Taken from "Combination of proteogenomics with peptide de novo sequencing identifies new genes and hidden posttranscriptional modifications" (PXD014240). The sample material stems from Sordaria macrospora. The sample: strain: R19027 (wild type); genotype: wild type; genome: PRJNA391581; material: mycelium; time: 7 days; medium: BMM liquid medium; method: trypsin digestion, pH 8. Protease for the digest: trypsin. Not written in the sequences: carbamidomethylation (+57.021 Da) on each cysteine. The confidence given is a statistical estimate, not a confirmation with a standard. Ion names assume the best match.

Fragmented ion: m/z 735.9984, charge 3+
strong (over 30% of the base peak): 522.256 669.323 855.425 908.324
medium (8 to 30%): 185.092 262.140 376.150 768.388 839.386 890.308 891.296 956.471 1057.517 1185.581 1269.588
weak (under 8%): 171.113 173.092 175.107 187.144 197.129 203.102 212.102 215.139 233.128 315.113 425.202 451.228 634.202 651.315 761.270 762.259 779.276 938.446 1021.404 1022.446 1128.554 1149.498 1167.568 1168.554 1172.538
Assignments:
262.14	y2+
425.20	y3+
522.26	y4+
669.32	y5+
768.39	y6+
855.43	y7+
956.47	y8+
1057.52	y9+
1128.55	y10+
1185.58	y11+
173.09	b2+
779.28	b8+
908.32	b9+
1021.40	b10+
651.32	y5-H2O+
1167.57	y11-H2O+
1168.55	y11-NH3+
315.11	b3-H2O+
634.20	b6-NH3+
761.27	b8-H2O+
762.26	b8-NH3+
890.31	b9-H2O+
891.30	b9-NH3+
171.11	IG internal
175.11	TT-CO internal
185.09	TT-H2O internal
203.10	TT internal
376.15	PYD internal
Possible sequences:
1. ATCGNM(ox)GAEIGATTSVFPYDK	99%
Formula: C93H144N24O34S2
Calculated mass: 2204.9718 Da
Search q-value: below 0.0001
Taxon: Sordaria macrospora
Residues whose order the peaks leave open: A1-T2, C3-A8, D20-K21